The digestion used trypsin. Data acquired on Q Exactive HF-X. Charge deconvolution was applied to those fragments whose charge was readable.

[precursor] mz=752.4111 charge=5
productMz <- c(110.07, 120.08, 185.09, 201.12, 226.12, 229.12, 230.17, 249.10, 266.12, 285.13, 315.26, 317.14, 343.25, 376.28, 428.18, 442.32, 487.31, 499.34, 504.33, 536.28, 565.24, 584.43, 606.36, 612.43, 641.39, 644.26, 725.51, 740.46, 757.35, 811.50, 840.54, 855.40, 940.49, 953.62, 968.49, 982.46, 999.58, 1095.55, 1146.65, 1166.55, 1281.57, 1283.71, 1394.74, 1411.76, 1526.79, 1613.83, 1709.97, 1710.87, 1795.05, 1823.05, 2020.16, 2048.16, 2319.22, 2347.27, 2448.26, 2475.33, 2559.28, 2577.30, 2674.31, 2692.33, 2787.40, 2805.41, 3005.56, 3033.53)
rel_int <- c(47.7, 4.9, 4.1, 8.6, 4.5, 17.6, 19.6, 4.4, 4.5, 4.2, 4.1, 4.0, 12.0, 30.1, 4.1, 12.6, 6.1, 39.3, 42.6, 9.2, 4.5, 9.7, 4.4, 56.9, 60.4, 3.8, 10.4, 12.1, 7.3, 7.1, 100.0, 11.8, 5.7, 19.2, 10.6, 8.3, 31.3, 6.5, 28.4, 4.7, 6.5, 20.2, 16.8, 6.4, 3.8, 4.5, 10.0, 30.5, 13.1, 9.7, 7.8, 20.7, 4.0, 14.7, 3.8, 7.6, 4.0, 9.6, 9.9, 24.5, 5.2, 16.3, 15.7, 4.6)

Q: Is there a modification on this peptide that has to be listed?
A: Yes. Modification(s): a TMT 6/10/11-plex tag on the N-terminus and a TMT 6/10/11-plex tag on K29.

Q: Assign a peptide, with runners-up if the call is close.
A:
1) [+229.1629]-LVGILDILDEENRLPQPSDQHFTSAVHQK[+229.1629] (firm, 99%)

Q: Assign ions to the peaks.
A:
y1	376.28
y2	504.33
y3	641.39
y4	740.46
y5	811.50
y7	999.58
y8	1146.65
y9	1283.71
y10	1411.76
y11	1526.79
y12	1613.83
y13	1710.87
y15^2	968.49
y18	2319.22
y19	2448.26
y20	2577.30
y21	2692.33
y22	2805.41
y24	3033.53
b1	343.25
b2	442.32
b3	499.34
b4	612.43
b5	725.51
b6	840.54
b7	953.62
b13	1709.97
b14	1823.05
b16	2048.16
b19	2347.27
b20	2475.33
y2-17	487.31
y10-17	1394.74
y20-18	2559.28
y21-18	2674.31
y22-18	2787.40
a1	315.26
a4	584.43
a14	1795.05
a16	2020.16
int(PS)	185.09
int(LD-28)	201.12
int(PQ)	226.12
int(LD)	229.12
int(QH)	266.12
int(HF)	285.13
int(QPSD)	428.18
int(PSDQH)	565.24
immonium H	110.07
immonium F	120.08
cleaved tag	230.17

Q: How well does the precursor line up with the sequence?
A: Calculation gives m/z 752.4114, hence an error of -0.4 ppm.

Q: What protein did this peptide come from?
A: Unconventional myosin-VI (MYO6, Q9UM54), residues 522 to 550.

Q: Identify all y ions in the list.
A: y1, y2, y3, y4, y5, y7, y8, y9, y10, y11, y12, y13, y15, y18, y19, y20, y21, y22 and y24.

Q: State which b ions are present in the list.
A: b1, b2, b3, b4, b5, b6, b7, b13, b14, b16, b19 and b20.